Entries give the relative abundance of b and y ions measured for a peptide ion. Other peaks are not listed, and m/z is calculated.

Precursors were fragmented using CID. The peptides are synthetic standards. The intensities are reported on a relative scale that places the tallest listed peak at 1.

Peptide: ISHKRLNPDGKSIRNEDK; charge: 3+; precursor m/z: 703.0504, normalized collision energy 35
262.140;0.08 <y2>
338.182;0.01 <b3>
425.256;0.06 <b7^2>
466.277;0.04 <b4>
495.272;0.03 <y8^2>
505.225;0.06 <y4>
523.783;1.00 <y9^2>
531.296;0.36 <b9^2>
559.807;0.05 <b10^2>
581.297;0.03 <y10^2>
622.378;0.10 <b5>
623.854;0.39 <b11^2>
629.823;0.21 <y11^2>
667.370;0.24 <b12^2>
686.844;0.07 <y12^2>
723.912;0.02 <b13^2>
743.386;0.01 <y13^2>
774.410;0.04 <y6>
801.963;0.04 <b14^2>
821.437;0.05 <y14^2>
849.505;0.31 <b7>
858.984;0.06 <b15^2>
861.442;0.27 <y7>
885.484;0.15 <y15^2>
923.506;0.57 <b16^2>
954.014;0.05 <y16^2>
981.019;0.55 <b17^2>
997.530;0.01 <y17^2>
1046.559;0.17 <y9>
1061.585;0.61 <b9>
1118.607;0.03 <b10>
1258.639;0.01 <y11>

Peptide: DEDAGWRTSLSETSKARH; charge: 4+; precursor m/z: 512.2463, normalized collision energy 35
156.077;0.21 <y1>
171.108;0.02 <y4^3>
192.111;0.01 <y3^2>
200.119;0.04 <y5^3>
245.077;0.83 <b2>
256.159;0.03 <y4^2>
312.178;0.04 <y2>
343.521;0.05 <y9^3>
350.198;0.11 <y6^2>
360.104;0.39 <b3>
372.532;0.05 <y10^3>
383.215;0.09 <y3>
406.214;0.12 <y11^3>
415.675;0.13 <b7^2>
431.141;0.30 <b4>
458.236;1.00 <y8^2>
458.248;1.00 <y12^3>
466.199;0.19 <b8^2>
514.778;0.04 <y9^2>
520.274;0.59 <y13^3>
558.294;0.35 <y10^2>
566.257;0.10 <b10^2>
598.342;0.09 <y5>
608.818;0.27 <y11^2>
609.773;0.28 <b11^2>
630.970;0.20 <b17^3>
674.242;0.18 <b6>
674.294;0.18 <b12^2>
699.390;0.13 <y6>
768.334;0.02 <b14^2>
808.419;0.02 <y14^2>
828.432;0.01 <y7>
830.343;0.01 <b7>
832.382;0.04 <b15^2>
901.451;0.01 <y16^2>
915.464;0.01 <y8>
931.390;0.01 <b8>
1018.422;0.01 <b9>
1028.548;0.01 <y9>
1347.581;0.01 <b12>

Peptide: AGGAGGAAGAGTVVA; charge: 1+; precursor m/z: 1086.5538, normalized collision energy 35
371.167;0.01 <b6>
442.204;0.02 <b7>
513.242;0.05 <b8>
517.298;0.01 <y6>
570.263;0.04 <b9>
574.320;0.04 <y7>
641.300;0.01 <b10>
645.357;0.07 <y8>
698.322;0.01 <b11>
716.394;0.01 <y9>
773.415;0.04 <y10>
799.369;0.06 <b12>
830.437;0.09 <y11>
898.438;0.08 <b13>
901.474;0.02 <y12>
958.495;0.10 <y13>
997.506;1.00 <b14>
1015.517;0.03 <y14>

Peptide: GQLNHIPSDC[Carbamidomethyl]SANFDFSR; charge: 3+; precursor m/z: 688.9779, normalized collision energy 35
205.113;0.01 <y3^2>
262.151;0.08 <y2>
275.640;0.01 <b5^2>
299.171;0.02 <b3>
332.182;0.01 <b6^2>
336.161;0.01 <y5^2>
380.709;0.02 <b7^2>
393.182;0.05 <y6^2>
409.219;0.23 <y3>
413.214;0.02 <b4>
424.225;0.02 <b8^2>
428.701;0.02 <y7^2>
472.217;0.07 <y8^2>
481.738;0.17 <b9^2>
524.246;0.61 <y4>
550.273;0.06 <b5>
552.232;0.14 <y9^2>
561.753;0.32 <b10^2>
605.269;0.46 <b11^2>
609.746;0.09 <y10^2>
640.788;0.76 <b12^2>
653.262;0.13 <y11^2>
663.357;0.46 <b6>
671.315;0.80 <y5>
697.810;0.05 <b13^2>
701.788;0.55 <y12^2>
758.330;0.06 <y13^2>
760.410;0.02 <b7>
771.344;0.61 <b14^2>
785.358;1.00 <y6>
826.860;0.05 <y14^2>
847.442;0.10 <b8>
856.395;0.44 <y7>
883.881;0.13 <y15^2>
902.391;0.13 <b16^2>
940.423;0.18 <y16^2>
943.427;0.38 <y8>
945.907;0.08 <b17^2>
962.469;0.17 <b9>
1004.453;0.01 <y17^2>
1103.458;0.09 <y9>
1122.500;0.08 <b10>
1209.532;0.04 <b11>
1218.484;0.01 <y10>
1280.569;0.03 <b12>
1305.516;0.02 <y11>
1515.653;0.01 <y13>

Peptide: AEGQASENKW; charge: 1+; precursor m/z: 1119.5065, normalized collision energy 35
333.192;0.02 <y2>
386.167;0.02 <b4>
447.235;0.09 <y3>
457.204;0.08 <b5>
544.236;0.08 <b6>
576.278;0.03 <y4>
663.310;0.29 <y5>
673.279;0.20 <b7>
734.347;0.23 <y6>
787.322;0.33 <b8>
862.405;0.07 <y7>
915.417;0.66 <b9>
919.427;1.00 <y8>
1048.469;0.06 <y9>

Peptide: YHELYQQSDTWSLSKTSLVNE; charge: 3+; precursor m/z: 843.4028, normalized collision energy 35
262.103;0.20 <y2>
272.132;0.01 <b4^2>
301.130;0.03 <b2>
353.663;0.02 <b5^2>
361.172;0.12 <y3>
395.719;0.04 <y7^2>
417.693;0.03 <b6^2>
430.172;0.03 <b3>
439.235;0.01 <y8^2>
474.256;0.11 <y4>
525.238;0.08 <b8^2>
539.293;0.02 <y10^2>
543.256;0.05 <b4>
561.288;0.07 <y5>
582.751;0.04 <b9^2>
632.333;0.06 <y11^2>
633.275;0.11 <b10^2>
662.336;0.18 <y6>
682.856;0.06 <y12^2>
726.315;0.33 <b11^2>
740.370;0.13 <y13^2>
769.831;0.38 <b12^2>
783.886;0.19 <y14^2>
790.430;0.42 <y7>
826.373;0.60 <b13^2>
834.378;1.00 <b6>
869.889;0.13 <b14^2>
877.463;0.42 <y8>
933.936;0.40 <b15^2>
962.437;0.07 <b7>
984.460;0.50 <b16^2>
990.547;0.13 <y9>
993.476;0.04 <y17^2>
1049.469;0.10 <b8>
1050.018;0.10 <y18^2>
1077.579;0.21 <y10>
1114.540;0.05 <y19^2>
1164.496;0.13 <b9>
1183.069;0.06 <y20^2>
1263.658;0.03 <y11>
1265.543;0.05 <b10>
1364.706;0.01 <y12>
1451.623;0.04 <b11>
1479.733;0.01 <y13>
1538.655;0.01 <b12>
1738.771;0.02 <b14>
1967.913;0.01 <b16>

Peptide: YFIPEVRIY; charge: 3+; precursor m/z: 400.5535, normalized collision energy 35
182.081;0.22 <y1>
226.137;0.09 <y3^2>
295.165;0.01 <y2>
311.139;0.02 <b2>
340.192;0.05 <y5^2>
388.719;0.38 <y6^2>
424.223;0.30 <b3>
445.261;0.02 <y7^2>
451.266;0.01 <y3>
453.248;0.04 <b7^2>
509.790;0.19 <b8^2>
518.795;1.00 <y8^2>
550.335;0.01 <y4>
679.377;0.01 <y5>
749.387;0.01 <b6>
776.430;0.03 <y6>
889.514;0.01 <y7>
905.488;0.01 <b7>

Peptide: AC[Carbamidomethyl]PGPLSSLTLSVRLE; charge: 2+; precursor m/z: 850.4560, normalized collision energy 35
261.145;0.01 <y2>
329.128;0.01 <b3>
386.149;0.01 <b4>
417.246;0.04 <y3>
483.202;0.01 <b5>
509.301;0.01 <y9^2>
516.314;0.02 <y4>
596.286;0.01 <b6>
603.346;0.06 <y5>
609.359;0.01 <y11^2>
657.885;0.01 <y12^2>
683.318;0.02 <b7>
686.396;0.01 <y13^2>
716.430;0.02 <y6>
720.387;0.02 <b14^2>
734.922;1.00 <y14^2>
770.350;0.01 <b8>
776.929;0.03 <b15^2>
814.937;0.02 <y15^2>
817.478;0.03 <y7>
883.434;0.01 <b9>
930.562;0.01 <y8>
984.482;0.01 <b10>
1017.594;0.02 <y9>
1097.566;0.03 <b11>
1104.626;0.02 <y10>
1184.598;0.01 <b12>
1217.710;0.05 <y11>
1283.666;0.01 <b13>
1314.763;0.02 <y12>
1371.784;0.01 <y13>
1439.767;0.01 <b14>
1468.837;0.06 <y14>
1552.852;0.01 <b15>